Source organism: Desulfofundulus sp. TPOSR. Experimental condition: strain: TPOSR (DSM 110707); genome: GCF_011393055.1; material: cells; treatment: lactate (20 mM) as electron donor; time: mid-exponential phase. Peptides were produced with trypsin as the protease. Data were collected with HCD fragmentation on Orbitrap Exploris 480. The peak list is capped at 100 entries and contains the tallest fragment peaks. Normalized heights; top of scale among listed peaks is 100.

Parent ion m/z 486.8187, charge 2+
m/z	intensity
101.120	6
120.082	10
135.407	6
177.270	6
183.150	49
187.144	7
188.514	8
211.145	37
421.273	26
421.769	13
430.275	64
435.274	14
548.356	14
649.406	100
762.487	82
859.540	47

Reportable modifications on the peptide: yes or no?
No, none to report.

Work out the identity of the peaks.
435.274 = y3+; 548.356 = y4+; 649.406 = y5+; 762.487 = y6+; 859.540 = y7+; 430.275 = y7++; 211.145 = b2+; 421.273 = y7-H2O++; 183.150 = a2+; 120.082 = Imm-F

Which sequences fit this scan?
IPLTLLFR
Estimated probability: 99%

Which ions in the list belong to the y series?
y3, y4, y5, y6 and y7.

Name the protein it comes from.
Formate dehydrogenase (GFC01_04340, A0A6N7INC2, Desulfofundulus thermobenzoicus), residues 333 to 340; number of other genes with the same peptide: 1.

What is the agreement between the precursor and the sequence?
+6.2 ppm, based on a calculated m/z of 486.8157.